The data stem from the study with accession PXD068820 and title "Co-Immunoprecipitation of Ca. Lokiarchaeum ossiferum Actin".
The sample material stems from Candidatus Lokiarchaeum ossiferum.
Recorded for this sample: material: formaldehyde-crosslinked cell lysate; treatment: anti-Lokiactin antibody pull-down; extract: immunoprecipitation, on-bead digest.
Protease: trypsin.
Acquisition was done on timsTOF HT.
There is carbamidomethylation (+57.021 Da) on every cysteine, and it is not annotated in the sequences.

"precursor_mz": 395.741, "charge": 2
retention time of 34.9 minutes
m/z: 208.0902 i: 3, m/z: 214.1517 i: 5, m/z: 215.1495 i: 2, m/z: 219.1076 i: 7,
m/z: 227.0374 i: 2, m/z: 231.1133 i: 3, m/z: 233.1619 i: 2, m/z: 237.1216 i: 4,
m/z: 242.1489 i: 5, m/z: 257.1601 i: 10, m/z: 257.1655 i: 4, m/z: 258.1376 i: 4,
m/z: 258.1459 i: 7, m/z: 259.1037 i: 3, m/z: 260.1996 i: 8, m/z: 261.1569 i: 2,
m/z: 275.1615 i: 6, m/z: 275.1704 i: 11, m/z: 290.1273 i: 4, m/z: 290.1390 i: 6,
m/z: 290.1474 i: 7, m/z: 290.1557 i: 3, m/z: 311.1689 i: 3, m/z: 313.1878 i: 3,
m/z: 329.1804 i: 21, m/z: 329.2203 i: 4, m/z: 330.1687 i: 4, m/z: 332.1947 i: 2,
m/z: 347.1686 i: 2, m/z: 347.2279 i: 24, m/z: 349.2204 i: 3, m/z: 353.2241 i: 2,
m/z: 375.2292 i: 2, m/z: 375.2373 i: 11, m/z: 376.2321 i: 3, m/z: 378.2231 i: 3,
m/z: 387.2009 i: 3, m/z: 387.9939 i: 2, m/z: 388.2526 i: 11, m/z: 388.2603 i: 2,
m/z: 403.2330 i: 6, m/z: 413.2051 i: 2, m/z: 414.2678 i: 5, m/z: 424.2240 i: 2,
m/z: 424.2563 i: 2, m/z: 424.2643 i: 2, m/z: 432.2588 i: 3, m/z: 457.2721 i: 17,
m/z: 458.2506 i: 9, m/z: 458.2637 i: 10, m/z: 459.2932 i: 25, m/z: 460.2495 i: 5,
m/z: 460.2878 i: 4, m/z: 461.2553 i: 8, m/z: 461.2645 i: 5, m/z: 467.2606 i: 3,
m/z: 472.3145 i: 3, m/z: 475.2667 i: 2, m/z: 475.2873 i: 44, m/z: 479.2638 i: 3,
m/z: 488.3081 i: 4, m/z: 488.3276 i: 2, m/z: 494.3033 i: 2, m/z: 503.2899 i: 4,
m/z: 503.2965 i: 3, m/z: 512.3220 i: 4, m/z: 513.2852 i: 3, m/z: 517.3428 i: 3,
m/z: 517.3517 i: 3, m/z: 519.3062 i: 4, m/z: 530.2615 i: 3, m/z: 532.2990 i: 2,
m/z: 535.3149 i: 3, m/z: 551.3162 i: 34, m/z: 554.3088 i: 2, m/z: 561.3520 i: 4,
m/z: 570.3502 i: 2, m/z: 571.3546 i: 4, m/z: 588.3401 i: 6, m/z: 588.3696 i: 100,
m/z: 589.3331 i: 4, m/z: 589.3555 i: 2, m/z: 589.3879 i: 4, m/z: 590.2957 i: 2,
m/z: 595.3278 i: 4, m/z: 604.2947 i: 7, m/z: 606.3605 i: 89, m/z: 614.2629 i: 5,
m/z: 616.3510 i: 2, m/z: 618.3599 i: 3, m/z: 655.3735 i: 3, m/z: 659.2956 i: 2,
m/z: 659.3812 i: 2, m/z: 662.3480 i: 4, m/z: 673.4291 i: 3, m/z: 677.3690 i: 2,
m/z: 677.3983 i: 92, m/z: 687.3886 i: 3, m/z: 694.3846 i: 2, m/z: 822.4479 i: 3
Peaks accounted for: 275.1704 -> y2 +QK; 388.2526 -> y3 +I; 459.2932 -> y4 +A; 606.3605 -> y5 +F; 677.3983 -> y6 +A; 332.1947 -> b3 +IAF; 403.2330 -> b4 +A; 257.1601 -> y2-H2O; 258.1459 -> y2-NH3; 589.3331 -> y5-NH3; 375.2373 -> a4; 290.1474 -> AFA internal; 313.1878 -> AIQ internal
First choice: IAFAIQK, probability 95%
Modified residues: none
Molecular formula: C38H63N9O9
Calculated mass: 789.4749 Da
Explained intensity: 34%
Cleavages seen: 5 of 6
Species: Candidatus Lokiarchaeum
Stretches of unproven order: Q6-K7